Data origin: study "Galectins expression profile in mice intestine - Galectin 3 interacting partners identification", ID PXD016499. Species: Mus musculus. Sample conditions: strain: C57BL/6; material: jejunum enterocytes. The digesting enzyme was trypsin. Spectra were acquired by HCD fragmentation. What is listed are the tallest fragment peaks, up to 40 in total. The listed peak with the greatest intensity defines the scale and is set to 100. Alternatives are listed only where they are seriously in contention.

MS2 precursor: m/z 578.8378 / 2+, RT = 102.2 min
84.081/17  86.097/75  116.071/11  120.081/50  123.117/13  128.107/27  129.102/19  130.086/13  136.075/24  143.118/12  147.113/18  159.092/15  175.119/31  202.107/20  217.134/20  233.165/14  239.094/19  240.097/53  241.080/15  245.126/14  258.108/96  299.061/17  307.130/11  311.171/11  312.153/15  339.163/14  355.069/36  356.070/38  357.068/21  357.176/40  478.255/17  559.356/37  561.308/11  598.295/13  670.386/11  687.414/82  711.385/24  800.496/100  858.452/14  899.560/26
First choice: (ac)-TNVIQSLLAR, likely
Observed mass: 1155.661 Da
Assigned peaks:
86.10: immonium L/I
116.07: a1
175.12: y1
240.10: b2-H2O
241.08: b2-NH3
258.11: b2
339.16: b3-H2O
357.18: b3
559.36: y5
670.39: y6-NH3
687.41: y6
800.50: y7
899.56: y8